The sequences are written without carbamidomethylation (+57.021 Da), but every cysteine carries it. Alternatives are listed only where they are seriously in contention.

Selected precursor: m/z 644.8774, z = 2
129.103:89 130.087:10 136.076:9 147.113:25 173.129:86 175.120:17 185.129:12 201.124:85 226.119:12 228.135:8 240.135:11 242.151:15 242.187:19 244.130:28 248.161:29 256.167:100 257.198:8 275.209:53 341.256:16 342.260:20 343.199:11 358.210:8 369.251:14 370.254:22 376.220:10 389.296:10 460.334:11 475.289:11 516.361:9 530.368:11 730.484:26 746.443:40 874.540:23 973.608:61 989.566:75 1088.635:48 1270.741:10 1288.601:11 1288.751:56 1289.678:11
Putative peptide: SLVN(deam)KGTLVQTK (0.99)
Modifications: deamidation on N4
Elemental formula: C56H101N15O19
Calculated mass: 1287.7398 Da
Mass error: +0.3 ppm
Matched intensity: 54%
Backbone bonds with an ion: 8 of 11
Taxon: Mus musculus
Ion assignments: 129.103 y1-H2O, 130.087 y1-NH3, 147.113 y1, 173.129 a2, 201.124 b2, 248.161 y2, 343.199 int(VN(deam)K), 358.210 y3-H2O, 376.220 y3, 475.289 y4, 746.443 y7, 874.540 y8, 989.566 y9, 1088.635 y10, 1288.751 p

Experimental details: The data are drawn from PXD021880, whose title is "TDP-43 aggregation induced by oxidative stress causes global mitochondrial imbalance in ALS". Species of origin: Mus musculus. Digestion enzyme: trypsin. Acquired on Q Exactive HF. Peaks come from MaxQuant's processed lists, in which most multiply charged fragments are given as 1+.